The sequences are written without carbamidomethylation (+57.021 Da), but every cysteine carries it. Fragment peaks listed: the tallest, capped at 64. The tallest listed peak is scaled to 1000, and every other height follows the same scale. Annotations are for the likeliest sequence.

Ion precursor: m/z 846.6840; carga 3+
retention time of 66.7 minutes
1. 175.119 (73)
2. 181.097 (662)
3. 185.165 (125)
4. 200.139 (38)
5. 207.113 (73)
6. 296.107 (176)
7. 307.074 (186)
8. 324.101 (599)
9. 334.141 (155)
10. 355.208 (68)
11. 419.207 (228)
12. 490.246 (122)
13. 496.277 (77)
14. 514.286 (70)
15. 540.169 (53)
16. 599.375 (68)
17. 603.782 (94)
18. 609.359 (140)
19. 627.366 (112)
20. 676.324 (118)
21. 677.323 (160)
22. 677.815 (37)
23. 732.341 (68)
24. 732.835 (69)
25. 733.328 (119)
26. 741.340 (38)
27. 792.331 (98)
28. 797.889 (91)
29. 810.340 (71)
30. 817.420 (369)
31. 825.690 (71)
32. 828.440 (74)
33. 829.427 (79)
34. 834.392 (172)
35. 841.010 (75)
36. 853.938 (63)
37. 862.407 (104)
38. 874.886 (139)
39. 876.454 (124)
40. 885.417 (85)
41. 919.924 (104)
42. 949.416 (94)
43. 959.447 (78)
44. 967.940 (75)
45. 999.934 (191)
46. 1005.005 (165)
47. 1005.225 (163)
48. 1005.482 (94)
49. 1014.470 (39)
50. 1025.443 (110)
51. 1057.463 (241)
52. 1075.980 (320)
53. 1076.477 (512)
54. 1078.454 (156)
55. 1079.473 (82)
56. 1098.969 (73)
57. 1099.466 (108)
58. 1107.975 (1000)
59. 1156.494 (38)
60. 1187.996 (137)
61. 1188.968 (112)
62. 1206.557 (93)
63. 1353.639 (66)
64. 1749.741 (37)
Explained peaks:
- 175.119: y1 +R
- 419.207: y3 +PM[Oxidation]
- 490.246: y4 +A
- 676.324: y5 +W
- 834.392: y7 +GT
- 949.416: y8 +D
- 1078.454: y9 +E
- 1206.557: y10 +K
- 603.782: y10++
- 1353.639: y11 +F
- 677.323: y11++
- 741.340: y12++ +Q
- 797.889: y13++ +I
- 862.407: y14++ +E
- 919.924: y15++ +D
- 999.934: y16++ +C
- 1057.463: y17++ +D
- 1107.975: y18++ +T
- 1187.996: y19++ +C
- 792.331: y19+++
- 324.101: b2 +YC
- 540.169: b4 +TD
- 355.208: y3-CH4SO
- 885.417: y8-CH4SO
- 1014.470: y9-CH4SO
- 732.341: y12-H2O++
- 732.835: y12-NH3++
- 967.940: y16-CH4SO++
- 1075.980: y18-CH4SO++
- 1098.969: y18-H2O++
- 1099.466: y18-NH3++
- 296.107: a2
- 841.010: p-NH3+++
- 1076.477: y18-CH4SO++ M+1
Best hit: YCTDCDEIQFKEDGTWAPM[Oxidation]R (confidence 99%)
Chemical formula: C107H156N28O38S3
Calculated monoisotopic mass: 2537.0297 Da
Precursor error: +0.2 ppm
Explained intensity: 60%
Bond coverage: 17 of 19

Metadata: The sample material stems from Homo sapiens. Conditions of this sample: strain: U2OS; treatment: hydroxyurea; time: 24 h; extract: His10-SUMO-2 conjugate purification (denaturing). Digest: trypsin. For these spectra the fragmentation method was HCD.